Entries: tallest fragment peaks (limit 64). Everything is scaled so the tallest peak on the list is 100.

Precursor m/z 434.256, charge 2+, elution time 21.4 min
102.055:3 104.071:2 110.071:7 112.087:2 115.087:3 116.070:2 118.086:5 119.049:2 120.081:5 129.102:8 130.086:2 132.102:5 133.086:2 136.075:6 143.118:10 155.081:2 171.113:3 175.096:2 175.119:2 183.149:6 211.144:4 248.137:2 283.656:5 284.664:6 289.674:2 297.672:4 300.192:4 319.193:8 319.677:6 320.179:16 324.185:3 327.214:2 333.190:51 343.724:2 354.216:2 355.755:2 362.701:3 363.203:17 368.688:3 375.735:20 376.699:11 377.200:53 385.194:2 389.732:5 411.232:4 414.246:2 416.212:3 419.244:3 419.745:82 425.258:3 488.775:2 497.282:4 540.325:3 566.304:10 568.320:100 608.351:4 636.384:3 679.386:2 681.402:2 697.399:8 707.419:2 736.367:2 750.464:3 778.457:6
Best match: AVRSPGPLA
Estimated confidence: firm
Calculated mass: 866.4974 Da; Explained intensity: 38%; Species: Homo sapiens
What each peak is: 112.087 imm R-NH3 | 143.118 a2 | 171.113 b2 | 284.664 b6^2 | 300.192 y3 | 324.185 b7-H2O^2 | 327.214 b3 | 333.190 b7^2 | 389.732 b8^2 | 414.246 b4 | 540.325 a6 | 568.320 b6 | 679.386 y7-H2O | 697.399 y7 | 750.464 a8 | 778.457 b8

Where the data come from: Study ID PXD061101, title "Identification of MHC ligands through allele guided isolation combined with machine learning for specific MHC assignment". Biological source: Homo sapiens. Sample details: strain: LP-1; material: cell line MHC class I immunopeptides; extract: 20% acetonitrile C18 elution. Prep note: protease digestion skipped. Which instrument and fragmentation? Q Exactive and HCD.